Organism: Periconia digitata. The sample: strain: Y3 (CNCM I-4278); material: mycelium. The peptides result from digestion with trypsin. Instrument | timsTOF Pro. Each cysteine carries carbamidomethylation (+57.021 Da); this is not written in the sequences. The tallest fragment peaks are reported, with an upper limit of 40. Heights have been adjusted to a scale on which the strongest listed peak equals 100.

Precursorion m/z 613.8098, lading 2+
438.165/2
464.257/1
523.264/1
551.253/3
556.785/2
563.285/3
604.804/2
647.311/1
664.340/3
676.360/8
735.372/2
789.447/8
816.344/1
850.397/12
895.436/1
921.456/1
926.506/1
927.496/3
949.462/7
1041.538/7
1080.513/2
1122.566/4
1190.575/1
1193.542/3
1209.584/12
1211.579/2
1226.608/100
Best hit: NADHLLADVMK (prob. 0.99)
Modifications: none
Precursor mass error: -6.1 ppm
Bonds covered: 10 of 10
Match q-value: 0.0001
Taxon: Periconia digitata
Measured neutral mass: 1225.605 Da
Peak labels:
438.165/2 <b4>
464.257/1 <?>
523.264/1 <?>
551.253/3 <b5>
556.785/2 <y10^2>
563.285/3 <y5>
604.804/2 <precursor-H2O^2>
647.311/1 <b6-NH3>
664.340/3 <b6>
676.360/8 <y6>
735.372/2 <b7>
789.447/8 <y7>
816.344/1 <?>
850.397/12 <b8>
895.436/1 <?>
921.456/1 <?>
926.506/1 <y8>
927.496/3 <?>
949.462/7 <b9>
1041.538/7 <y9>
1080.513/2 <b10>
1122.566/4 <?>
1190.575/1 <?>
1193.542/3 <?>
1209.584/12 <?>
1211.579/2 <?>
1226.608/100 <precursor>